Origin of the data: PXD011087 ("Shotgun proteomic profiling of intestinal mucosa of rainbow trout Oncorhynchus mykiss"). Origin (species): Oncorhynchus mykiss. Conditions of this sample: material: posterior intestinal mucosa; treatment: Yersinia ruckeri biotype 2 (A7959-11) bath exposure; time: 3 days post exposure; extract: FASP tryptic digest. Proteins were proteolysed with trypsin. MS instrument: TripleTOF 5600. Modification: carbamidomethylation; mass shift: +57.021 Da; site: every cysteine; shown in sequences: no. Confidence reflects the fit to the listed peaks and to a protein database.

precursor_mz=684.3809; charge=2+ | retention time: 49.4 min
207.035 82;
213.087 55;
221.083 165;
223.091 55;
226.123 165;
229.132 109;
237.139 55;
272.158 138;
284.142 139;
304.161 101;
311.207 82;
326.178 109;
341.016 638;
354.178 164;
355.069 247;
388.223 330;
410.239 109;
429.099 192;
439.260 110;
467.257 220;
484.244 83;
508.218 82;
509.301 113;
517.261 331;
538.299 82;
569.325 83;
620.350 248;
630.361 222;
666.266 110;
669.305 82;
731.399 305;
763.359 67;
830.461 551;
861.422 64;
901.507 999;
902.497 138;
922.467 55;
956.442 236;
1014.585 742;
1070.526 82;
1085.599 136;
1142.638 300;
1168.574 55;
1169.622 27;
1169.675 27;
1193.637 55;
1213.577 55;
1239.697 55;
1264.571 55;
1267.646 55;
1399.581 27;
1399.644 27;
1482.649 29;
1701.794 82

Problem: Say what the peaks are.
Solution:
388.22,y4
517.26,y5 +E
731.40,y7 +TI
830.46,y8 +V
901.51,y9 +A
1014.59,y10 +L
1142.64,y12 +GA
1239.70,y13 +P
620.35,y13 2+
354.18,b5
467.26,b6 +L
538.30,b7 +A
410.24,int(PGALA)

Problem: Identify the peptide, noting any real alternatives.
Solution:
1. AGPGALAVTIEGPSK, very high

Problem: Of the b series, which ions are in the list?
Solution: b5, b6 and b7.

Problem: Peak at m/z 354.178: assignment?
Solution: Peak at m/z 354.178, assigned b5: the first 5 residues (AGPGA), charge 1+.

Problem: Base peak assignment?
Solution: m/z 901.507 is identified as y9, representing the last 9 residues (AVTIEGPSK), charge 1+.

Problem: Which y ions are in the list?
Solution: y4, y5, y7, y8, y9, y10, y12 and y13.